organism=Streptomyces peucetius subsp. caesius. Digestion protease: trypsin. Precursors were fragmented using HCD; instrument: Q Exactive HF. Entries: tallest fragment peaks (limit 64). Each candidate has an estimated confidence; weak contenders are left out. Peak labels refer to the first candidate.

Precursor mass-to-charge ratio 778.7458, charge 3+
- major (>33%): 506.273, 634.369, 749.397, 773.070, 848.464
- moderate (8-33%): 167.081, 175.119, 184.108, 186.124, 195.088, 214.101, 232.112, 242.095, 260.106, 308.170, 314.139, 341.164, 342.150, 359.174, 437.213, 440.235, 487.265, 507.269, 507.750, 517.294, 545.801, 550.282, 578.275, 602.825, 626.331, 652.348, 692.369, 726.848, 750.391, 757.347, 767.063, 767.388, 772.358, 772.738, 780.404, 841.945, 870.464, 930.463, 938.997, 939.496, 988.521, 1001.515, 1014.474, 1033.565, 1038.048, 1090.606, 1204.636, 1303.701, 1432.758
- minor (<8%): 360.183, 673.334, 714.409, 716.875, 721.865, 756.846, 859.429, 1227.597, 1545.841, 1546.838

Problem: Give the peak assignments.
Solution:
y1	175.119
int. GK	186.124
int. HG	195.088
a2	232.112
b2-18	242.095
b2	260.106
int. GHI	308.170
b3-18	341.164
b3-17	342.150
b3	359.174
int. GHIE	437.213
b4-18	440.235
y4	506.273
b9-17^2	507.750
y9^2	517.294
y10^2	545.801
b5-17	578.275
y11^2	602.825
y5	634.369
y12^2	652.348
y13^2	716.875
y6	749.397
b7-17	772.358
p-18^3	772.738
p-17^3	773.070
y15^2	841.945
y7	848.464
y16^2	870.464
y17-17^2	930.463
y17^2	938.997
y17^2 iso1	939.496
y18^2	988.521
b9-17	1014.474
y9	1033.565
y19^2	1038.048
y10	1090.606
y11	1204.636
b11-17	1227.597
y12	1303.701
y13	1432.758
y14	1545.841
y14 iso1	1546.838

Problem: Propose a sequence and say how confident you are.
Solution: QMVVHGHIEVNGGKVDKPSFR
Estimated confidence: almost certain

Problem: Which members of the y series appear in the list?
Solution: y1, y4, y5, y6, y7, y9, y10, y11, y12, y13, y14, y15, y16, y17, y18 and y19.